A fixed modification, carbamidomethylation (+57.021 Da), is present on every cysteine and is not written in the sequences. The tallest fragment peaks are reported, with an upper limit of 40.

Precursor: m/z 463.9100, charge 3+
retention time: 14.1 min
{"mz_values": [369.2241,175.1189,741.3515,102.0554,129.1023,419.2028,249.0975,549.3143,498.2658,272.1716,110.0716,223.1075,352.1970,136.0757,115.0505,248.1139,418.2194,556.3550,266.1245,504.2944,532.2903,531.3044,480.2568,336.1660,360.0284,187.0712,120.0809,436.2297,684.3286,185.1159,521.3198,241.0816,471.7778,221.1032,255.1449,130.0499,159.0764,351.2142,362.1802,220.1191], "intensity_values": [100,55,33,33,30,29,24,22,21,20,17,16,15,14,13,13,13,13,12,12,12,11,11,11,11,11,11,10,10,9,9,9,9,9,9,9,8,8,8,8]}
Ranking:
* QHLGLVGGEEPPR with an M+1 precursor 90%
Mods: none
Elemental formula: C60H97N19O19
Cleavages seen: 9 of 12
Protein match: Platelet glycoprotein V (GP5, P40197)
Residues: 438-450
Precursor neutral mass: 1388.708 Da (M+1 peak)
Stretches of unproven order: Q1-H2, L3-G4, G8-E9
Ions assigned:
175.1189 → y1
272.1716 → y2
369.2241 → y3
185.1159 → y3^2+
498.2658 → y4
684.3286 → y6
741.3515 → y7
266.1245 → b2
436.2297 → b4
549.3143 → b5
255.1449 → y2-NH3
352.1970 → y3-NH3
480.2568 → y4-H2O
248.1139 → b2-H2O
249.0975 → b2-NH3
362.1802 → b3-NH3
418.2194 → b4-H2O
419.2028 → b4-NH3
531.3044 → b5-H2O
532.2903 → b5-NH3
351.2142 → a3
521.3198 → a5
115.0505 → GG internal
159.0764 → GE-CO internal
187.0712 → GE internal
102.0554 → immonium E
110.0716 → immonium H

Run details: Source species: Homo sapiens. Digest: trypsin. The method of fragmentation was HCD.